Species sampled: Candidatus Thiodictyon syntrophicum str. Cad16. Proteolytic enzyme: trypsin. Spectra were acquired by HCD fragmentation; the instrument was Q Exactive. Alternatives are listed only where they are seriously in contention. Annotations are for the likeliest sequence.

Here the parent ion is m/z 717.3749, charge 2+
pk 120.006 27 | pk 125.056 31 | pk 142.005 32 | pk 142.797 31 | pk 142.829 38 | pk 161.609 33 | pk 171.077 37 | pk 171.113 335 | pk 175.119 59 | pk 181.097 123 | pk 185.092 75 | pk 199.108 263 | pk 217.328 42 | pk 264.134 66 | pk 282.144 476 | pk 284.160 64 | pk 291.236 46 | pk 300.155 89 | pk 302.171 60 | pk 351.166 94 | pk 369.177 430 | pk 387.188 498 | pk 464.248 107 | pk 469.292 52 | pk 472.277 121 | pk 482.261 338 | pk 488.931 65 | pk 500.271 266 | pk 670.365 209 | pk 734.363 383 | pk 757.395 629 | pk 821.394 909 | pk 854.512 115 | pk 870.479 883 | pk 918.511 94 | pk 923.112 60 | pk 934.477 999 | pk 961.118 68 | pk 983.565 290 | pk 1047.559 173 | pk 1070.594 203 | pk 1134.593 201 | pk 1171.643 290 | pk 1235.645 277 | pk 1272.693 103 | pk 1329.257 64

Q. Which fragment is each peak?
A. 175.119 y1, 734.363 y7, 821.394 y8, 934.477 y9, 1047.559 y10, 1134.593 y11, 1235.645 y12, 199.108 b2, 300.155 b3, 387.188 b4, 500.271 b5, 670.365 y7-CH4SO, 757.395 y8-CH4SO, 870.479 y9-CH4SO, 983.565 y10-CH4SO, 1070.594 y11-CH4SO, 1171.643 y12-CH4SO, 1272.693 y13-CH4SO, 181.097 b2-H2O, 282.144 b3-H2O, 369.177 b4-H2O, 482.261 b5-H2O, 171.113 a2, 472.277 a5, 284.160 internal TSI-H2O, 302.171 internal TSI

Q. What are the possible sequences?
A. {"PTTSIISGGM[+15.9949]NALR": "very strong"}

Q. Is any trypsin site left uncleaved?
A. The peptide contains none.

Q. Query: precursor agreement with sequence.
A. The calculated m/z comes out at 717.3745, for an error of +0.6 ppm.

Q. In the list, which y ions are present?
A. y1, y7, y8, y9, y10, y11 and y12.